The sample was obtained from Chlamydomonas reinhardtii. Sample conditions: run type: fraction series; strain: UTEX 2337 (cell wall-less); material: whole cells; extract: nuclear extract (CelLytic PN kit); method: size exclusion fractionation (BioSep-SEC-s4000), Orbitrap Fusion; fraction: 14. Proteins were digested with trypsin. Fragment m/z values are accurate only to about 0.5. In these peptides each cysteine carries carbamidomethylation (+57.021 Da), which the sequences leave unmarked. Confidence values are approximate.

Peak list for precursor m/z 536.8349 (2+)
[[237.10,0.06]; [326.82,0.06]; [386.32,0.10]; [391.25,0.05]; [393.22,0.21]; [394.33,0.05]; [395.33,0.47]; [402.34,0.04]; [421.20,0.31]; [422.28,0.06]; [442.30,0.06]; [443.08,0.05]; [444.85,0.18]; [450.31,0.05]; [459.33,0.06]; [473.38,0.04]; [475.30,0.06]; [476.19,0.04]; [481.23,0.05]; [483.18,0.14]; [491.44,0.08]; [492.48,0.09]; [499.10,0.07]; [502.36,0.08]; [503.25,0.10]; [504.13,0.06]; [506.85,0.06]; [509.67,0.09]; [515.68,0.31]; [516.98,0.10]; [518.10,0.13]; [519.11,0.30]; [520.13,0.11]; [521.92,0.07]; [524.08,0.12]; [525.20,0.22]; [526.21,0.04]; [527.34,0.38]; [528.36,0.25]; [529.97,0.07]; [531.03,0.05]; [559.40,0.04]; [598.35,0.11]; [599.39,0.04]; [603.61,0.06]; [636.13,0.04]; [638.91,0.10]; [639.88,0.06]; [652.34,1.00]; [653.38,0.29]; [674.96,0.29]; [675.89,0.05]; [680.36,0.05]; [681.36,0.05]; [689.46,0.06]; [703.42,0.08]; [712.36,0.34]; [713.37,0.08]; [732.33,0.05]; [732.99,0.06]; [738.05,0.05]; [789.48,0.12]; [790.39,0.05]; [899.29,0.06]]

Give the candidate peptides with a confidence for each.
AIVHPLPLGR
Conf.: 95%

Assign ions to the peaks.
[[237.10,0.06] [?]; [326.82,0.06] [?]; [386.32,0.10] [?]; [391.25,0.05] [?]; [393.22,0.21] [a(4)]; [394.33,0.05] [?]; [395.33,0.47] [y(7)^2]; [402.34,0.04] [?]; [421.20,0.31] [b(4)]; [422.28,0.06] [b(4)+i]; [442.30,0.06] [y(4)]; [443.08,0.05] [?]; [444.85,0.18] [y(8)^2]; [450.31,0.05] [?]; [459.33,0.06] [?]; [473.38,0.04] [?]; [475.30,0.06] [?]; [476.19,0.04] [?]; [481.23,0.05] [?]; [483.18,0.14] [?]; [491.44,0.08] [?]; [492.48,0.09] [?]; [499.10,0.07] [?]; [502.36,0.08] [?]; [503.25,0.10] [?]; [504.13,0.06] [?]; [506.85,0.06] [?]; [509.67,0.09] [?]; [515.68,0.31] [?]; [516.98,0.10] [?]; [518.10,0.13] [b(5)]; [519.11,0.30] [?]; [520.13,0.11] [?]; [521.92,0.07] [?]; [524.08,0.12] [?]; [525.20,0.22] [?]; [526.21,0.04] [?]; [527.34,0.38] [parent-H2O^2]; [528.36,0.25] [?]; [529.97,0.07] [?]; [531.03,0.05] [?]; [559.40,0.04] [?]; [598.35,0.11] [?]; [599.39,0.04] [?]; [603.61,0.06] [?]; [636.13,0.04] [?]; [638.91,0.10] [?]; [639.88,0.06] [?]; [652.34,1.00] [y(6)]; [653.38,0.29] [y(6)+i]; [674.96,0.29] [?]; [675.89,0.05] [?]; [680.36,0.05] [?]; [681.36,0.05] [?]; [689.46,0.06] [?]; [703.42,0.08] [?]; [712.36,0.34] [?]; [713.37,0.08] [?]; [732.33,0.05] [?]; [732.99,0.06] [?]; [738.05,0.05] [?]; [789.48,0.12] [y(7)]; [790.39,0.05] [y(7)+i]; [899.29,0.06] [?]]

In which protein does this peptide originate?
Uncharacterized protein (CHLRE_14g614950v5, A0A2K3CXL0), residues 139 to 148.

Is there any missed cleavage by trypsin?
No missed cleavages.